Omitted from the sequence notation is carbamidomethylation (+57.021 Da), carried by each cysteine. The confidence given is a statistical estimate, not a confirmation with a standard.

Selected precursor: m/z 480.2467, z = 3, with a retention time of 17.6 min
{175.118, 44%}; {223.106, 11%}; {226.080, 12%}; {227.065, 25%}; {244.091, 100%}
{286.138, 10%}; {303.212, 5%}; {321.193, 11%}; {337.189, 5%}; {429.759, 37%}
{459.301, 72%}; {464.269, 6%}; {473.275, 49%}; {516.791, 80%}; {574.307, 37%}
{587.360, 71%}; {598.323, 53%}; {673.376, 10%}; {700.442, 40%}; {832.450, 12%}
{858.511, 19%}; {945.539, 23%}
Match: DQYSSGTIQGVKR
Certainty: 0.99
Other possibilities: none close
Molecular formula: C60H99N19O22 | Cleavages seen: 9 of 12 | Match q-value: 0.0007 | Residues whose order the peaks leave open: D1-Q2, G6-T7, G10-V11
Peaks accounted for: 175.12 y1, 226.08 b2-18, 227.07 b2-17, 244.09 b2, 303.21 y2, 429.76 y8^2, 459.30 y4, 464.27 y9-18^2, 473.28 y9^2, 516.79 y10^2, 587.36 y5, 598.32 y11^2, 700.44 y6, 858.51 y8, 945.54 y9

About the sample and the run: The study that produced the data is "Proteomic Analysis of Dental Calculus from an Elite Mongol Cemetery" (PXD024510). Shotgun palaeoproteomics of ancient human dental calculus from Mongol-era elite individuals in permafrost burials was used to detect dietary proteins, especially milk proteins from yak, horse, cattle and sheep/goat. Calculus from 11 adult individuals was analysed, one run per individual, with no experimental groups. enzyme=trypsin.